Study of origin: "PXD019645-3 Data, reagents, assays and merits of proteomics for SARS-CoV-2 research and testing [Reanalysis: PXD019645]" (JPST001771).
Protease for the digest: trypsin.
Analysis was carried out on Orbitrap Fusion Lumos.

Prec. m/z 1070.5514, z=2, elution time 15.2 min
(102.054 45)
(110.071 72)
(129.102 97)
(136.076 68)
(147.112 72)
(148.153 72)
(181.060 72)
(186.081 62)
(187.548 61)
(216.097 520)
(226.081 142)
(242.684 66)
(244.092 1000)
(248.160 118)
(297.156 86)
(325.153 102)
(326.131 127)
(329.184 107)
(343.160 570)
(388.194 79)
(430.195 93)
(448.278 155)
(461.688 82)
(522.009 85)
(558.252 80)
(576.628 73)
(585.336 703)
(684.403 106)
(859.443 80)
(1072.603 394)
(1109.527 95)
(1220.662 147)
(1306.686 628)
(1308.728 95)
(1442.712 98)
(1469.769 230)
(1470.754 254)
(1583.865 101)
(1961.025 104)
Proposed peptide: NEVSQLYSFSTSLVHSITK
P(correct): 0.99
Chemical formula: C95H150N24O32 | Theoretical neutral mass: 2139.0848 Da | Explained intensity: 76% | Bonds covered: 12 of 18 | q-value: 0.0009 | Neutral mass: 2139.088 Da | Residues the ladder does not order: N1-E2, S8-F9, S10-L13, S16-I17
Ions assigned:
mz,ion
102.054,Imm-E
110.071,Imm-H
129.102,y1-H2O
136.076,Imm-Y
147.112,y1
216.097,a2
226.081,b2-H2O
244.092,b2
248.160,y2
325.153,b3-H2O
326.131,b3-NH3
329.184,int SQL
343.160,b3
430.195,b4
448.278,y4
558.252,b5
585.336,y5
684.403,y6
1072.603,y10
1306.686,y12
1469.769,y13